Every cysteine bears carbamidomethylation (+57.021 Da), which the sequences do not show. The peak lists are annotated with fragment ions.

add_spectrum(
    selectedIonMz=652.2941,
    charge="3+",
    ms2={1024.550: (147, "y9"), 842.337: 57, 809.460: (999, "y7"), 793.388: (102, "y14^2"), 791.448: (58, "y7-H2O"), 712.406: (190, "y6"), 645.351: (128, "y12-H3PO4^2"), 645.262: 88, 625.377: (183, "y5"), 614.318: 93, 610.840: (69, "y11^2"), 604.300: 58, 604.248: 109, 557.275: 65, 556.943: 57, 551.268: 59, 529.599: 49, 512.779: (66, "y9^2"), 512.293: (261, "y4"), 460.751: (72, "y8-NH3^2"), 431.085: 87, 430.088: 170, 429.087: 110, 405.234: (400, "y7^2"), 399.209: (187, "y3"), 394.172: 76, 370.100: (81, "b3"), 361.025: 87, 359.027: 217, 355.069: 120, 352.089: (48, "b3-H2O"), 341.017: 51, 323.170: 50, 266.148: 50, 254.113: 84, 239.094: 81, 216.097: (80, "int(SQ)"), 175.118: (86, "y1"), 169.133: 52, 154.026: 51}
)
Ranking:
- S[+79.9663]TTPTS[+79.9663]PVSQPSIISHR, 0.40
- STT[+79.9663]PTS[+79.9663]PVSQPSIISHR, 0.40
- ST[+79.9663]TPTS[+79.9663]PVSQPSIISHR, 0.15
Too few site-determining ions to place the modification firmly.
Measured neutral mass: 1953.860 Da

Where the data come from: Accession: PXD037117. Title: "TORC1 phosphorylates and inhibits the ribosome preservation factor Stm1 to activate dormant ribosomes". The study's record names Saccharomyces cerevisiae and Homo sapiens. Experimental condition: extract: phosphopeptides (Fe(III)-IMAC enrichment). MS/MS acquired on Orbitrap Fusion Lumos.